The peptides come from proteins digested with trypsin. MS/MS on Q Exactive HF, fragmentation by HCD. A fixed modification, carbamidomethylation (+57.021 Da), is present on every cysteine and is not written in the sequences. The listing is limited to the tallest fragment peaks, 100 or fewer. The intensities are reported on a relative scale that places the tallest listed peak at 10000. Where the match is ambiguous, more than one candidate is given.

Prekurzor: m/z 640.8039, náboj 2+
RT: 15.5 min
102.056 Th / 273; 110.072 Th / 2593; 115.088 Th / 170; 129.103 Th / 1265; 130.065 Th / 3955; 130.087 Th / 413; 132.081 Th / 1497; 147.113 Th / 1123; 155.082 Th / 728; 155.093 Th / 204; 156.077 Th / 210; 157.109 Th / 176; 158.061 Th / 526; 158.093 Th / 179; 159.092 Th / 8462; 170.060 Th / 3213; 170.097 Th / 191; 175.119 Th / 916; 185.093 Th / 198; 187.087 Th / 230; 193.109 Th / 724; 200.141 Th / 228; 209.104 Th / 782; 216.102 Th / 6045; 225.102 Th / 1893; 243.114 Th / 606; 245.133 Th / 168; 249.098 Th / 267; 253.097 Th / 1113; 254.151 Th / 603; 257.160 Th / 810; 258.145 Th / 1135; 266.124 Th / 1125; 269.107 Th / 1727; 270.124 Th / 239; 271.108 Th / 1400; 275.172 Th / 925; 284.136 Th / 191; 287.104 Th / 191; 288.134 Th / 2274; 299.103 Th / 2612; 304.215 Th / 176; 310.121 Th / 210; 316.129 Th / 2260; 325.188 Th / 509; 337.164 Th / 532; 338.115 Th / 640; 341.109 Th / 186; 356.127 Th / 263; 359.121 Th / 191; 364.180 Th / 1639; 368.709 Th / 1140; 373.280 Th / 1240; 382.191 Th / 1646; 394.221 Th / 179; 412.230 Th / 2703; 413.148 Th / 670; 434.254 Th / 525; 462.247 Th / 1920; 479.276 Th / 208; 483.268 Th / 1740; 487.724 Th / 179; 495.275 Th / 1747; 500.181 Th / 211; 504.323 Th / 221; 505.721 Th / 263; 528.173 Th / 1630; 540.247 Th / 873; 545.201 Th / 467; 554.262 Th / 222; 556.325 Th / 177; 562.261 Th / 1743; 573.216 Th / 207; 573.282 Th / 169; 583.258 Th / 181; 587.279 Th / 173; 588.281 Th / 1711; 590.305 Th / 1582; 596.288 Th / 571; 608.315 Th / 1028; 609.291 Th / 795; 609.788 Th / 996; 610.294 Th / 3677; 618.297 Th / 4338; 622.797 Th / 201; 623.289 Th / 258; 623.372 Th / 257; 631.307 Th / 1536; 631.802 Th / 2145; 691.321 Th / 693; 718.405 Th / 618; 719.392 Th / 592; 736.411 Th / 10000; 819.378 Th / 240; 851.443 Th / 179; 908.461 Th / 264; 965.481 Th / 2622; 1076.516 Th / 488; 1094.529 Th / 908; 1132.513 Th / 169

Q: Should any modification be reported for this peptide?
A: No reportable modification.

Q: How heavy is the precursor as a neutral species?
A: The m/z less the proton mass (1.00728), all multiplied by 2, is 1279.593 Da.

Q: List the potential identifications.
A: WEGGDPGVAHQK (0.99)

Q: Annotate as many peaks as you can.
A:
102.056,immonium E
110.072,immonium H
129.103,y1-H2O
130.087,y1-NH3
147.113,y1
159.092,immonium W
254.151,internal PGV
257.160,y2-H2O
258.145,y2-NH3
275.172,y2
288.134,a2
316.129,b2
325.188,internal PGVA
337.164,internal AHQ
359.121,internal EGGD
368.709,y7(2+)
394.221,y3-H2O
412.230,y3
462.247,internal PGVAH
483.268,y4
545.201,b5
590.305,internal PGVAHQ
631.802,prec-H2O(2+)
736.411,y7
851.443,y8
908.461,y9
965.481,y10
1076.516,y11-H2O
1094.529,y11

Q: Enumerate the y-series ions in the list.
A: y1, y2, y3, y4, y7, y8, y9, y10 and y11.